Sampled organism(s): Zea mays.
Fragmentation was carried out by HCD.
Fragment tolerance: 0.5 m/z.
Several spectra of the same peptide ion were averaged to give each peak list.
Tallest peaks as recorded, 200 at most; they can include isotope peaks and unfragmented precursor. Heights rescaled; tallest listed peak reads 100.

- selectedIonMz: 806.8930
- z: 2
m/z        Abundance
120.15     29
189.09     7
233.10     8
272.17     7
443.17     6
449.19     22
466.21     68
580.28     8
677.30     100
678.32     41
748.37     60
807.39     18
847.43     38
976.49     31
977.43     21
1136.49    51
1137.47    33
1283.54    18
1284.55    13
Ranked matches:
  DTLFC[Carbamidomethyl]EVAPNPPPR (firm, 99%)
Theoretical neutral mass: 1611.7715 Da
From protein: DIBOA-glucoside dioxygenase BX6 (BX6, Q84TC2)
Stretches of unproven order: D1-L3, P13-R14
Annotation:
272.17 → y2
466.21 → y4
580.28 → y5
677.30 → y6
748.37 → y7
847.43 → y8
976.49 → y9
1136.49 → y10
1283.54 → y11
189.09 → a2
449.19 → a4 or y4-NH3
120.15 → immonium F
678.32 → y6+i
977.43 → y9+i
1137.47 → y10+i
1284.55 → y11+i